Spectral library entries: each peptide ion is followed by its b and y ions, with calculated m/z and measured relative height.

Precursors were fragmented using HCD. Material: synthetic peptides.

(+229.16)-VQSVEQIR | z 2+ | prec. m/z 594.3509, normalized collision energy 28
175.119(100) y1
288.203(13) y2
329.239(84) b1
416.262(61) y3
457.297(33) b2
544.329(30) b3
643.398(41) b4
731.405(23) y6
772.440(65) b5
859.463(55) y7
900.499(50) b6
1013.583(32) b7

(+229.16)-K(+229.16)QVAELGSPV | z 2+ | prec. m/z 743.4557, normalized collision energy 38
215.139(100) y2
302.171(6) y3
507.821(56) b5++
564.363(16) b6++
587.428(7) b1
592.874(30) b7++
636.390(11) b8++
715.487(5) b2
814.555(4) b3
885.592(4) b4
1014.635(9) b5
1127.719(3) b6
1184.740(4) b7
1271.772(3) b8

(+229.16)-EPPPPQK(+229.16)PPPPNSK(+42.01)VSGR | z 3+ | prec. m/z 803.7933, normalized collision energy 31
175.119(2) y1
319.172(1) y3
359.213(65) b1
456.266(10) b2
492.267(7) y9++
540.793(5) y10++
553.318(3) b3
589.320(24) y11++
616.874(100) b7++
665.400(11) b8++
767.949(9) y12++
789.421(1) y7
880.504(6) y14++
886.474(4) y8
911.517(2) b13++
929.031(25) y15++
977.557(17) y16++
983.527(7) y9
996.570(1) b14++
1026.084(59) y17++
1080.580(16) y10
1177.632(54) y11
1232.740(5) b7